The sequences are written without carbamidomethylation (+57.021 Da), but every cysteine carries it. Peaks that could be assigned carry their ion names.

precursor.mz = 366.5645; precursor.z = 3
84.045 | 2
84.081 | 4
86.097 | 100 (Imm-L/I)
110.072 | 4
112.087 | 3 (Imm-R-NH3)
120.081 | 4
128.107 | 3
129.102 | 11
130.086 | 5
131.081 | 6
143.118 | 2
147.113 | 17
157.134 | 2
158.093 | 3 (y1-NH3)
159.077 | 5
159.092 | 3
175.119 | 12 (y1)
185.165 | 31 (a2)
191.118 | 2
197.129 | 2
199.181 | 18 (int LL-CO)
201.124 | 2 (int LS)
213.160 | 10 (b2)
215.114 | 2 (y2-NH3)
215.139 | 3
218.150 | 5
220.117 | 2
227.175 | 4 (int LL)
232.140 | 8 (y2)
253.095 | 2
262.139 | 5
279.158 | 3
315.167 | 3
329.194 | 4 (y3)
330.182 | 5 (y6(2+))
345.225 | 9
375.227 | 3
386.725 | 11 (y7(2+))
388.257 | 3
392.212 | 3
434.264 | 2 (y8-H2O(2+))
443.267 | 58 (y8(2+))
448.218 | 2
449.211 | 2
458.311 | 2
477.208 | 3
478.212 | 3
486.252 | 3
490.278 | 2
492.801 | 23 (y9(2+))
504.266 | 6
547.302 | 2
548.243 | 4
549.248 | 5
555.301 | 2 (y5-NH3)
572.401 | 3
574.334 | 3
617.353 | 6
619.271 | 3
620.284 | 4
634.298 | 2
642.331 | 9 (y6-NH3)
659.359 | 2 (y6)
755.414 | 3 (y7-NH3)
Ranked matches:
* IVLLSSRPGR, almost certain
Formula: C48H88N16O13; Calculated mass: 1096.6717 Da; Mass error: -0.0 ppm; Bond coverage: 7 of 9; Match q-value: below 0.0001; Precursor neutral mass: 1096.672 Da; Residues whose order the peaks leave open: S5-R7

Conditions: The origin of the sample is Frankia alni ACN14a. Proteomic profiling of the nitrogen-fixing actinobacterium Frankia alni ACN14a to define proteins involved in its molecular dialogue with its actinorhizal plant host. Sample conditions: strain: ACN14a. The sample was digested using trypsin. The data come from Q Exactive.